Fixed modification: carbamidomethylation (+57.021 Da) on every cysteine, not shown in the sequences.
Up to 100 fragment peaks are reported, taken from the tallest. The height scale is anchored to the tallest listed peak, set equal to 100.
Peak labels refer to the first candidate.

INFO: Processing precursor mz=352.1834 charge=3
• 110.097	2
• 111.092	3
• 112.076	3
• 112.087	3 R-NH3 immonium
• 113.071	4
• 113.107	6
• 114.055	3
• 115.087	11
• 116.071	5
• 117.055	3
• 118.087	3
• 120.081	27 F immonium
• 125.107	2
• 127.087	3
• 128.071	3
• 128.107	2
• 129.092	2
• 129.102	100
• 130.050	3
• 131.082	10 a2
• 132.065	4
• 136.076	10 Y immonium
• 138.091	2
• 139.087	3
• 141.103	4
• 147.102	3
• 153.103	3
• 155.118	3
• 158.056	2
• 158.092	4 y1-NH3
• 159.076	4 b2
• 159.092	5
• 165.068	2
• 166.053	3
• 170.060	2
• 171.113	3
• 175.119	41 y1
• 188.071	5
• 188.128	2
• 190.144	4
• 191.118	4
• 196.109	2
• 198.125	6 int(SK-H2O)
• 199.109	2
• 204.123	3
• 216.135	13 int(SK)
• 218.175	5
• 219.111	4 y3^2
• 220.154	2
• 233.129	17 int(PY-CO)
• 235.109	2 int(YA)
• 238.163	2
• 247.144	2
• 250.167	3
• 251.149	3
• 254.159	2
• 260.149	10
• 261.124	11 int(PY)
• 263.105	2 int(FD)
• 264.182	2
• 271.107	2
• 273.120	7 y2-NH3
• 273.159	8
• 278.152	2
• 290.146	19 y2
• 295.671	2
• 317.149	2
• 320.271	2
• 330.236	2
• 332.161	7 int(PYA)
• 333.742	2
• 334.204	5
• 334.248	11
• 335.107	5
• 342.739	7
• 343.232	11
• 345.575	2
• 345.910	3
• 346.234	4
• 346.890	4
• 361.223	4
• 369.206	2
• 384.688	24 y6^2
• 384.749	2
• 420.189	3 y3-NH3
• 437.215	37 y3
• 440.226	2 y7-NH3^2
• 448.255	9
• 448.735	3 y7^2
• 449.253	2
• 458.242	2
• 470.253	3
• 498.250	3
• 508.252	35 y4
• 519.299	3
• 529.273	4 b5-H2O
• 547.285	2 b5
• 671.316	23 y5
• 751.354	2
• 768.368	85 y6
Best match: ASKPYAFDR, probability 99%
Elemental formula: C48H71N13O14 | Calculated monoisotopic mass: 1053.5243 Da | Bonds covered: 7 of 8 | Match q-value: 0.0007 | Organism: Homo sapiens | Observed mass: 1053.528 Da | Order taken from the database: A1-S2

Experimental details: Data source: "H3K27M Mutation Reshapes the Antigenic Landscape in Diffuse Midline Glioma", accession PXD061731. Sample organism: Homo sapiens. Measurement was carried out with no protease digestion. Fragmentation: HCD; instrument: Orbitrap Exploris 480.